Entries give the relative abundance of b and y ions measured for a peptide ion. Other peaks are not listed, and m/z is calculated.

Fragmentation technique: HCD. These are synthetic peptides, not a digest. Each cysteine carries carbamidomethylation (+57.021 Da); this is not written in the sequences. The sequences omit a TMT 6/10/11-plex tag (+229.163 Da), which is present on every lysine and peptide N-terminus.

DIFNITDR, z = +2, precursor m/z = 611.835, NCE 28
175.119 <100> y1,
290.146 <2> y2,
345.197 <30> b1,
391.194 <4> y3,
458.281 <16> b2,
504.278 <3> y4,
605.350 <12> b3,
618.321 <4> y5,
719.393 <24> b4,
765.389 <9> y6,
832.477 <17> b5,
878.473 <17> y7,
933.524 <6> b6,
1048.551 <38> b7

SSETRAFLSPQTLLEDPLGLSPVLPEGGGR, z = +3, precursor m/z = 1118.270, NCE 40
175.119 <12> y1,
232.140 <2> y2,
289.162 <2> y3,
317.202 <8> b1,
346.183 <30> y4,
395.716 <3> b5++,
404.234 <4> b2,
475.226 <3> y5,
504.769 <3> b7++,
533.277 <9> b3,
561.311 <5> b8++,
572.279 <52> y6,
604.827 <11> b9++,
653.354 <6> b10++,
685.363 <16> y7,
717.383 <48> b11++,
767.907 <54> b12++,
784.431 <6> y8,
790.426 <4> b5,
824.449 <39> b13++,
880.991 <21> b14++,
881.484 <63> y9,
945.512 <16> b15++,
968.516 <40> y10,
1003.026 <55> b16++,
1008.531 <4> b7,
1051.552 <6> b17++,
1081.600 <16> y11,
1121.615 <8> b8,
1136.605 <5> b19++,
1138.621 <35> y12,
1208.647 <14> b9,
1251.706 <12> y13,
1348.758 <100> y14,
1433.759 <5> b11,
1463.785 <6> y15,
1592.828 <5> y16

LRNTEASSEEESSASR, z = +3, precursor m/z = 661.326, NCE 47
175.119 <100> y1,
250.181 <19> b2++,
262.151 <15> y2,
307.203 <6> b3++,
333.188 <16> y3,
343.254 <17> b1,
357.727 <9> b4++,
420.220 <21> y4,
422.248 <25> b5++,
457.766 <18> b6++,
501.283 <14> b7++,
507.252 <60> y5,
544.799 <12> b8++,
609.320 <30> b9++,
636.295 <33> y6,
673.841 <16> b10++,
765.337 <23> y7,
843.489 <12> b5,
894.380 <7> y8,
981.412 <10> y9,
1068.444 <10> y10

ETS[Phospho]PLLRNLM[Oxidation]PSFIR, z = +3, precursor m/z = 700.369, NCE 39
175.119 <100> y1,
288.203 <7> y2,
310.182 <8> y5++,
359.213 <31> b1,
435.271 <8> y3,
460.260 <9> b2,
522.303 <5> y4,
553.794 <10> b7++,
575.313 <11> y9++,
610.816 <9> b8++,
619.356 <54> y5,
627.259 <3> b3,
631.856 <8> y10++,
736.924 <49> y12++,
740.875 <6> b10++,
766.392 <6> y6,
837.396 <10> b5,
879.476 <3> y7,
950.480 <3> b6,
993.519 <4> y8

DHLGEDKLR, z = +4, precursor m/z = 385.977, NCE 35
175.119 <16> y1,
241.632 <15> b2++,
288.203 <1> y2,
298.174 <1> b3++,
323.234 <18> y3++,
326.684 <2> b4++,
345.197 <46> b1,
380.748 <9> y4++,
391.206 <2> b5++,
399.570 <1> y8+++,
418.568 <2> b7+++,
445.269 <8> y5++,
448.719 <3> b6++,
456.263 <4> b8+++,
473.780 <100> y6++,
482.256 <51> b2,
530.322 <20> y7++

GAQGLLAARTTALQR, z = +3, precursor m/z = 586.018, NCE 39
175.119 <100> y1,
287.192 <8> b1,
358.229 <17> b2,
416.262 <8> y3,
486.287 <17> b3,
487.299 <17> y4,
534.330 <17> b9++,
543.309 <100> b4,
588.346 <25> y5,
635.377 <25> b11++,
635.883 <17> y12++,
656.393 <92> b5,
670.896 <75> b12++,
689.394 <42> y6,
699.912 <8> y13++,
727.438 <50> b13++,
735.431 <8> y14++,
769.477 <33> b6,
791.467 <50> b14++,
840.514 <8> b7

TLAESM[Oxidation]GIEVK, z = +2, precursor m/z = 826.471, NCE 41
331.218 <100> b1,
376.276 <84> y1,
444.302 <73> b2,
475.344 <53> y2,
515.339 <74> b3,
604.387 <34> y3,
644.382 <58> b4,
717.471 <8> y4,
731.414 <34> b5,
774.492 <27> y5,
935.471 <4> b7,
1048.555 <2> b8

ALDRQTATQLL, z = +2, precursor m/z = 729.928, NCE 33
132.102 <4> y1,
245.186 <11> y2,
301.207 <12> b1,
373.245 <2> y3,
407.243 <3> b5++,
414.291 <5> b2,
457.766 <5> b6++,
474.292 <1> y4,
493.285 <5> b7++,
529.318 <24> b3,
543.809 <13> b8++,
607.838 <100> b9++,
664.380 <59> b10++,
685.419 <3> b4,
914.526 <1> b6,
930.537 <11> y8,
985.563 <3> b7,
1045.564 <3> y9,
1086.610 <4> b8,
1158.648 <4> y10,
1214.669 <5> b9